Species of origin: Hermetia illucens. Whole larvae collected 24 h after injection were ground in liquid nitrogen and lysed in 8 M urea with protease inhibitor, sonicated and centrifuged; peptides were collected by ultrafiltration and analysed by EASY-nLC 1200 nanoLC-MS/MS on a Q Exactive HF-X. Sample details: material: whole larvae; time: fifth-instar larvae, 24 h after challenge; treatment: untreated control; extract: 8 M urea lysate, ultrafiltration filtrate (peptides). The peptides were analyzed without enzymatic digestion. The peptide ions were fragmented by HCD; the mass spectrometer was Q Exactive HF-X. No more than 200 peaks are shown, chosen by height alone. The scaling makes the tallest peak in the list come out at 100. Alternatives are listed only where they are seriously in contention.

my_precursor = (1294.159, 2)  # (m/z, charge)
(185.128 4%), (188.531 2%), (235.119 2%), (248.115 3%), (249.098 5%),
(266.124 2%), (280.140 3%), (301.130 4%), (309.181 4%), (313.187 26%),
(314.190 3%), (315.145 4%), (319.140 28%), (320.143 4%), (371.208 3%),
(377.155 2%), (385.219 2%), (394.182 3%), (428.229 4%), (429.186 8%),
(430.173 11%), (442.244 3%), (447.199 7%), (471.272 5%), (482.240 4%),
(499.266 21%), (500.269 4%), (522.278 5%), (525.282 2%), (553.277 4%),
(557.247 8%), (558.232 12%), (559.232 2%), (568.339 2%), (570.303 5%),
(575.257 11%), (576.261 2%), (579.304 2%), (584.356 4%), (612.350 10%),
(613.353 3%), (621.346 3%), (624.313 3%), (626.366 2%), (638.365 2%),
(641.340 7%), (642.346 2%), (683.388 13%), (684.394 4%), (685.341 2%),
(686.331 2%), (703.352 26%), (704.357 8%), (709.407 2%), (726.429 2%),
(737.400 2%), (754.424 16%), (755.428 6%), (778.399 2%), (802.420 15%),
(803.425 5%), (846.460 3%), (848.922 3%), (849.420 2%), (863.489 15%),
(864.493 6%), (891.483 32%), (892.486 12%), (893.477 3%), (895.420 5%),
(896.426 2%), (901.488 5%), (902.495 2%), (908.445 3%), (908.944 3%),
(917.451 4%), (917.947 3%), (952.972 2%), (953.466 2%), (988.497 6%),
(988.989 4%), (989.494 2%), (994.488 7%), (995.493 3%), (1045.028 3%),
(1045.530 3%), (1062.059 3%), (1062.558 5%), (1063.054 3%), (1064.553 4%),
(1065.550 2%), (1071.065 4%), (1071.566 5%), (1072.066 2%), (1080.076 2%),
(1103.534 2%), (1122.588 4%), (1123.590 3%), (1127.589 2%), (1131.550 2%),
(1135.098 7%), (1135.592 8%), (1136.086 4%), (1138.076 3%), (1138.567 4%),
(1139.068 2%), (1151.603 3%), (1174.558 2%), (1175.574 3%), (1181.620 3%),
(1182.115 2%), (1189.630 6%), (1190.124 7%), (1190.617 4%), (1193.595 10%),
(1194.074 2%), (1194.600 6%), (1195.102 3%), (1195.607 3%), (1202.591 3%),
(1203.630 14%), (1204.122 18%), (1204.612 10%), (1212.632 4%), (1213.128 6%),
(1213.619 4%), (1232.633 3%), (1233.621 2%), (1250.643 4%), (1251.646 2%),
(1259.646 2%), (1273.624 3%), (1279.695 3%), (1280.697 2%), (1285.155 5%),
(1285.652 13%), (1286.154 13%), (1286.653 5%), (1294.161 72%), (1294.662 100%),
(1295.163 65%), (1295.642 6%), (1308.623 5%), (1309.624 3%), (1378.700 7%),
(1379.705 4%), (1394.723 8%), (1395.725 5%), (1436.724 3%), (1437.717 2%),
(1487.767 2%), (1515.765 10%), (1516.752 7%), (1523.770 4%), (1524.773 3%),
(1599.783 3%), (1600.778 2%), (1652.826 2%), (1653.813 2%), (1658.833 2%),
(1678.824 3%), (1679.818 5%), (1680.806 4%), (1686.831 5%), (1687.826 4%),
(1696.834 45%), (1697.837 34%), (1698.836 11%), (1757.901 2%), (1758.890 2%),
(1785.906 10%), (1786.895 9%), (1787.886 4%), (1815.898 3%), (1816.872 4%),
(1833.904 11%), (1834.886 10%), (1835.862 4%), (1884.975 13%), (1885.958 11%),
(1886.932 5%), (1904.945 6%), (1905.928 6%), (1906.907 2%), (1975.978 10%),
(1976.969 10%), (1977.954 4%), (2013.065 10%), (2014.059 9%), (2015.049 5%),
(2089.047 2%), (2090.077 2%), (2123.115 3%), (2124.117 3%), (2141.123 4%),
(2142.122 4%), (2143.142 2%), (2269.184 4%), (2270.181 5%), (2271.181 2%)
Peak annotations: y(2) at 319.140, y(3) at 447.199, y(4) at 575.257, y(5) at 703.352, y(6) at 802.420, y(7) at 901.488, y(8) at 1064.553, y(9) at 1193.595, y(10) at 1308.623, y(11) at 1436.724, y(12) at 1599.783, y(13) at 1696.834, y(13)²⁺ at 848.922, y(14) at 1833.904, y(14)²⁺ at 917.451, y(15) at 1904.945, y(15)²⁺ at 952.972, y(16) at 1975.978, y(16)²⁺ at 988.497, y(17) at 2089.047, y(17)²⁺ at 1045.028, y(18)²⁺ at 1138.076, b(2) at 185.128, b(3) at 313.187, b(4) at 499.266, b(5) at 612.350, b(6) at 683.388, b(7) at 754.424, b(8) at 891.483, b(10) at 1151.603, b(11) at 1279.695, b(12) at 1394.723, b(13) at 1523.770, b(14) at 1686.831, b(15) at 1785.906, b(16) at 1884.975, b(17) at 2013.065, b(18) at 2141.123, b(18)²⁺ at 1071.065, b(19) at 2269.184, b(19)²⁺ at 1135.098, b(20)²⁺ at 1203.630, y(2)-H2O at 301.130, y(3)-H2O at 429.186, y(3)-NH3 at 430.173, y(4)-H2O at 557.247, y(4)-NH3 at 558.232, y(5)-NH3 at 686.331, y(9)-H2O at 1175.574, y(13)-H2O at 1678.824, y(13)-NH3 at 1679.818, y(14)-H2O at 1815.898, y(14)-NH3 at 1816.872, y(14)-H2O²⁺ at 908.445, y(15)-H2O at 1886.932, b(4)-NH3 at 482.240, b(7)-NH3 at 737.400, b(18)-H2O at 2123.115, b(18)-H2O²⁺ at 1062.059, b(18)-NH3²⁺ at 1062.558, a(4) at 471.272, a(5) at 584.356, a(7) at 726.429, a(8) at 863.489, a(14) at 1658.833, a(15) at 1757.901, p-H2O²⁺ at 1285.155, p-NH3²⁺ at 1285.652, p²⁺ at 1294.161, internal-HP at 235.119, internal-QH at 266.124, internal-AAH at 280.140, internal-QW at 315.145, internal-WIA at 371.208, internal-KQQ at 385.219, internal-QQH at 394.182, internal-LQW at 428.229, internal-WIAA at 442.244, internal-KQQH at 522.278, b(3) isotope at 314.190, y(2) isotope at 320.143, b(4) isotope at 500.269, y(4)-NH3 isotope at 559.232, y(4) isotope at 576.261, b(5) isotope at 613.353, b(6) isotope at 684.394, y(5) isotope at 704.357, b(7) isotope at 755.428, y(6) isotope at 803.425, y(13)²⁺ isotope at 849.420, a(8) isotope at 864.493, b(8) isotope at 892.486, y(7) isotope at 902.495, y(14)-H2O²⁺ isotope at 908.944, y(14)²⁺ isotope at 917.947, y(15)²⁺ isotope at 953.466, y(17)²⁺ isotope at 1045.530, b(18)-NH3²⁺ isotope at 1063.054, y(8) isotope at 1065.550, b(18)²⁺ isotope at 1071.566, b(18)²⁺ 2nd isotope at 1072.066, b(19)²⁺ isotope at 1135.592, b(19)²⁺ 2nd isotope at 1136.086, y(9) isotope at 1194.600, y(9) 2nd isotope at 1195.607, b(20)²⁺ isotope at 1204.122, b(11) isotope at 1280.697, p-NH3²⁺ isotope at 1286.154, p-NH3²⁺ 2nd isotope at 1286.653, p²⁺ isotope at 1294.662, p²⁺ 2nd isotope at 1295.163, y(10) isotope at 1309.624, b(12) isotope at 1395.725, y(11) isotope at 1437.717, b(13) isotope at 1524.773, y(12) isotope at 1600.778, b(14) isotope at 1687.826, y(13) isotope at 1697.837, y(13) 2nd isotope at 1698.836, a(15) isotope at 1758.890, b(15) isotope at 1786.895, b(15) 2nd isotope at 1787.886, y(16) isotope at 1976.969, b(17) isotope at 2014.059, b(17) 2nd isotope at 2015.049, b(18)-H2O isotope at 2124.117, b(18) isotope at 2142.122, b(18) 2nd isotope at 2143.142, b(19) isotope at 2270.181, b(19) 2nd isotope at 2271.181
Rank 1: ALQWIAAHPYKDEYVVKQQHY - 99%
Matched intensity: 81%
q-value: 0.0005